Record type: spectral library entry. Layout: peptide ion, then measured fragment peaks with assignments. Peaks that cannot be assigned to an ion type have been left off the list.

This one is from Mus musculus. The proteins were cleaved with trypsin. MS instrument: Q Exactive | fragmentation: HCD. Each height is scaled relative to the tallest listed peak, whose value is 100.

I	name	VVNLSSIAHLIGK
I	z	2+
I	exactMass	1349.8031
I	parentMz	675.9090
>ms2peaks
[110.072, 28] Imm-H
[129.102, 26] y1-H2O
[130.086, 12] y1-NH3
[147.113, 21] y1
[171.112, 10] internal IG
[171.149, 100] a2
[186.124, 9] y2-H2O
[199.144, 56] b2
[200.139, 39] internal NL-CO
[201.123, 10] internal LS
[204.134, 45] y2
[214.118, 18] internal VN
[228.134, 30] internal NL
[251.150, 8] internal HL
[313.187, 92] b3
[317.218, 20] y3
[322.188, 9] internal IAH
[398.275, 12] a4
[426.269, 9] b4
[430.300, 11] y4
[567.359, 18] y5
[576.840, 27] y11 2+
[638.397, 27] y6
[751.477, 10] y7
[838.511, 30] y8
[925.546, 77] y9
[1034.585, 9] b10
[1038.635, 19] y10
[1152.674, 39] y11
//
Estimated confidence: almost certain, 99%

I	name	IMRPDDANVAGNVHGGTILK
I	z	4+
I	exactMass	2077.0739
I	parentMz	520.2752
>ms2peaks
[147.113, 61] y1
[216.098, 39] internal GGT
[217.137, 18] a2
[243.109, 18] internal AGN
[260.197, 29] y2
[363.219, 22] y7 2+
[401.232, 14] b3
[498.283, 66] b4
[533.803, 82] y11 2+
[583.336, 13] y12 2+
[583.837, 14] y12 2+ isotope
[588.370, 46] y6
[613.313, 18] b5
[725.432, 61] y7
[728.335, 80] b6
[799.377, 43] b7
[913.418, 100] b8
//
Estimated confidence: almost certain, 99%